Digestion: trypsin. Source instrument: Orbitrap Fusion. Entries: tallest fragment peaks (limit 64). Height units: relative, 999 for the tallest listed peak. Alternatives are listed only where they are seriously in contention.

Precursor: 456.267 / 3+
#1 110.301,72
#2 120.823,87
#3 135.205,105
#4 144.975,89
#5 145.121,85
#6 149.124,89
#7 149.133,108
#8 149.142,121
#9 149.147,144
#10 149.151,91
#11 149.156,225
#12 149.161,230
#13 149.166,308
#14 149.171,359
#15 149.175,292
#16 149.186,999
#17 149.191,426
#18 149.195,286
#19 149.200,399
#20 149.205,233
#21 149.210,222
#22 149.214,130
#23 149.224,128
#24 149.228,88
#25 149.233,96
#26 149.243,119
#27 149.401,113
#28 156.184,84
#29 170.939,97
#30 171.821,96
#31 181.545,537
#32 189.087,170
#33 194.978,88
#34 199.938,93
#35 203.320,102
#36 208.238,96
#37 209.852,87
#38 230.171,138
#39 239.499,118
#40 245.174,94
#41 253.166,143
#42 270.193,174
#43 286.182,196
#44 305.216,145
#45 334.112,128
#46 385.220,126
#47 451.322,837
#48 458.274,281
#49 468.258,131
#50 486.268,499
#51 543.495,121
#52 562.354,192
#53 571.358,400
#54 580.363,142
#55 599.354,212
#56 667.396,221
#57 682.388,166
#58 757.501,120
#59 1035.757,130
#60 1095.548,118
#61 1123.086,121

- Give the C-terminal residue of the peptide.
  Lysine, written K.

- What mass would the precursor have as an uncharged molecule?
  Neutral mass: 1365.779 Da; formula: (m/z − 1.00728) × 3.

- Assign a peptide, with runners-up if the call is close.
  LRDTLTSEK(+304.21), almost certain

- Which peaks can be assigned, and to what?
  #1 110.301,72 [n/a]
#2 120.823,87 [n/a]
#3 135.205,105 [n/a]
#4 144.975,89 [n/a]
#5 145.121,85 [n/a]
#6 149.124,89 [n/a]
#7 149.133,108 [n/a]
#8 149.142,121 [n/a]
#9 149.147,144 [n/a]
#10 149.151,91 [n/a]
#11 149.156,225 [n/a]
#12 149.161,230 [n/a]
#13 149.166,308 [n/a]
#14 149.171,359 [n/a]
#15 149.175,292 [n/a]
#16 149.186,999 [n/a]
#17 149.191,426 [n/a]
#18 149.195,286 [n/a]
#19 149.200,399 [n/a]
#20 149.205,233 [n/a]
#21 149.210,222 [n/a]
#22 149.214,130 [n/a]
#23 149.224,128 [n/a]
#24 149.228,88 [n/a]
#25 149.233,96 [n/a]
#26 149.243,119 [n/a]
#27 149.401,113 [n/a]
#28 156.184,84 [n/a]
#29 170.939,97 [n/a]
#30 171.821,96 [n/a]
#31 181.545,537 [n/a]
#32 189.087,170 [n/a]
#33 194.978,88 [n/a]
#34 199.938,93 [n/a]
#35 203.320,102 [n/a]
#36 208.238,96 [n/a]
#37 209.852,87 [n/a]
#38 230.171,138 [n/a]
#39 239.499,118 [n/a]
#40 245.174,94 [n/a]
#41 253.166,143 [b2-NH3]
#42 270.193,174 [b2]
#43 286.182,196 [n/a]
#44 305.216,145 [whole tag]
#45 334.112,128 [n/a]
#46 385.220,126 [b3]
#47 451.322,837 [y1]
#48 458.274,281 [a4]
#49 468.258,131 [b4-H2O]
#50 486.268,499 [b4]
#51 543.495,121 [n/a]
#52 562.354,192 [y2-H2O]
#53 571.358,400 [a5]
#54 580.363,142 [y2]
#55 599.354,212 [b5]
#56 667.396,221 [y3]
#57 682.388,166 [b6-H2O]
#58 757.501,120 [n/a]
#59 1035.757,130 [n/a]
#60 1095.548,118 [n/a]
#61 1123.086,121 [n/a]

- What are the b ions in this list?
  b2, b3, b4 and b5.

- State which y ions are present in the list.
  y1, y2 and y3.

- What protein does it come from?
  Calcyclin-binding protein (Cacybp, Q9CXW3), residues 27 to 35.